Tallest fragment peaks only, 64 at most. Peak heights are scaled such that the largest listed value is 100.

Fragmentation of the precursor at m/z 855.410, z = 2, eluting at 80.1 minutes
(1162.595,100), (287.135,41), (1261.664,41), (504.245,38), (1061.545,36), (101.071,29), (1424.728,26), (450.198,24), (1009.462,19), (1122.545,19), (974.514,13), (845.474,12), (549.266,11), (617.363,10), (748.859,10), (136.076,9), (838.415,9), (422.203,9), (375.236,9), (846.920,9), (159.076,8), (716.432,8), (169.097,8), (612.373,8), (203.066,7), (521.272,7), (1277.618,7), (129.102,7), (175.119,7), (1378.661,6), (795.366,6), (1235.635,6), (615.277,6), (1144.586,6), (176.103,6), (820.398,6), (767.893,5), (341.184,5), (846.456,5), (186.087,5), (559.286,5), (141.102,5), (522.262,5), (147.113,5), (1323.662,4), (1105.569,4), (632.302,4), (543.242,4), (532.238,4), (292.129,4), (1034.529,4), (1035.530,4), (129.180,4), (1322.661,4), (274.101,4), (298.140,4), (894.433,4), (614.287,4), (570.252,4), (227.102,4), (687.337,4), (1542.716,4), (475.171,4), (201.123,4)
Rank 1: SDANSLIDVYQPYD(-h2o)K
P(correct): 90%
Other contenders: none
Mods: dehydration on D14; Monoisotopic mass: 1708.7944 Da; Matched intensity: 26%; Cleavages seen: 11 of 14
Fragment annotation:
- y(1)+, 147.113
- y(4)+, 504.245
- y(5)+, 632.302
- y(6)+, 795.366
- y(7)+, 894.433
- y(8)+, 1009.462
- y(9)+, 1122.545
- y(10)+, 1235.635
- y(11)+, 1322.661
- b(2)+, 203.066
- b(3)+, 274.101
- y(1)-H2O+, 129.102
- y(2)-NH3+, 227.102
- y(5)-H2O+, 614.287
- y(5)-NH3+, 615.277
- b(6)-H2O+, 570.252
- imm Q, 101.071
- imm Y, 136.076
- y(11)+ 13C, 1323.662

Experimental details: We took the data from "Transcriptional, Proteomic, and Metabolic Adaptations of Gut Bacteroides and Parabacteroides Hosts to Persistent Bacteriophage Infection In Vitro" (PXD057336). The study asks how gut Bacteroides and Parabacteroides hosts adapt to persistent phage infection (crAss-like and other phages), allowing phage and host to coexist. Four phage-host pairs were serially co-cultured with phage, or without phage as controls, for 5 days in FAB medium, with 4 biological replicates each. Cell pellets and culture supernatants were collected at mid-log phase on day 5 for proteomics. The protease here was trypsin. Spectra from Orbitrap Exploris 480, fragmentation method HCD.